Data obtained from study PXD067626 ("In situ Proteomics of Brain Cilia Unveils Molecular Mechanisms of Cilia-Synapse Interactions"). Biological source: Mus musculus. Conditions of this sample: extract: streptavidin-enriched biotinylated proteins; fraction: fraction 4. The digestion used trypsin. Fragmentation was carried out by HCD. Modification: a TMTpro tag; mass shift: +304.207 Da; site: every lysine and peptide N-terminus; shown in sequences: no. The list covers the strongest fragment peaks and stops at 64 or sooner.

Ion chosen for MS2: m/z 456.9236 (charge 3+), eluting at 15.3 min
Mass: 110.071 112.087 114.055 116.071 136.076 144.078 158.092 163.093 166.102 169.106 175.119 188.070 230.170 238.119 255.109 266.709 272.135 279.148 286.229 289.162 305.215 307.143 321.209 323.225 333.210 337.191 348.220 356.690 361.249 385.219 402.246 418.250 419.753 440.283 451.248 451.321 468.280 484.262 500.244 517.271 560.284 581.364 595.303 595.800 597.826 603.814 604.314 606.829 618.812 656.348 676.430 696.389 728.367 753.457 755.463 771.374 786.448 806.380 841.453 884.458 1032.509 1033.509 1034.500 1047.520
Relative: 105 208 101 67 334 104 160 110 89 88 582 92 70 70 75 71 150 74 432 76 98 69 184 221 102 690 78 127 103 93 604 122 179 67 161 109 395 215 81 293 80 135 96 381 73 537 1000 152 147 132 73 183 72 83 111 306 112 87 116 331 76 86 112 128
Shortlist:
#1 YLDRDLNR: 99%
PTMs: only the fixed ones
Monoisotopic mass: 1367.7482 Da
Precursor mass error: +0.6 ppm
Share of listed intensity explained: 46%
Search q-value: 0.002
From protein: N-acyl-aromatic-L-amino acid amidohydrolase (carboxylate-forming) (Acy3, Q91XE4)
Species: Mus musculus
Fragment matches: 175.119 y1, 289.162 y2, 402.246 y3, 517.271 y4, 337.191 y5^2, 451.248 y7^2, 468.280 b1, 581.364 b2, 696.389 b3, 484.262 b5^2, 597.826 b7^2, 158.092 y1-NH3, 272.135 y2-NH3, 385.219 y3-NH3, 500.244 y4-NH3, 656.348 y5-NH3, 771.374 y6-NH3, 884.458 y7-NH3, 440.283 a1, 112.087 Imm-R-NH3, 136.076 Imm-Y, 305.215 whole tag